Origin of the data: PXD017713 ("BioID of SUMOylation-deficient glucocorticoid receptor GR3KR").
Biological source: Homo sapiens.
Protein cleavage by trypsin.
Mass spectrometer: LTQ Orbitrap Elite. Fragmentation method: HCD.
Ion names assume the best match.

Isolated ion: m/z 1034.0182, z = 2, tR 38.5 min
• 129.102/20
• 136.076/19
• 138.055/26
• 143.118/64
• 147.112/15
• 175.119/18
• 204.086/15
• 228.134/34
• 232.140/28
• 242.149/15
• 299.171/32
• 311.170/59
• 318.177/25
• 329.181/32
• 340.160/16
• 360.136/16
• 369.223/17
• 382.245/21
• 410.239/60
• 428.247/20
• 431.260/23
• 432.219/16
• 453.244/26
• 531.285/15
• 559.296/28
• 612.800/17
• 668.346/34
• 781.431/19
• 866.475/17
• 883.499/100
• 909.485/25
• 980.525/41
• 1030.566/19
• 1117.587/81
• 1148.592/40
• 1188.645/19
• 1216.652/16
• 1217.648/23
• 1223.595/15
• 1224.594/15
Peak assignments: [(147.112, "y1+"), (318.177, "y3+"), (431.260, "y4+"), (883.499, "y9+"), (1030.566, "y10+"), (1188.645, "y12+"), (228.134, "b2+"), (329.181, "b3+"), (428.247, "b4+"), (129.102, "y1-H2O+"), (866.475, "y9-NH3+"), (311.170, "b3-H2O+"), (410.239, "b4-H2O+"), (143.118, "a1+"), (299.171, "internal-ANI"), (340.160, "internal-PGAN"), (360.136, "internal-C[Carbamidomethyl]QA"), (453.244, "internal-PGANI"), (136.076, "immonium Y")]
Likeliest peptide: [Carbamidomethyl]-LGTVYC[Carbamidomethyl]QASFPGANIIGNK
Chance of being right: 0.70
Other candidates: another sequence or form 0.30
Observed mass: 2066.022 Da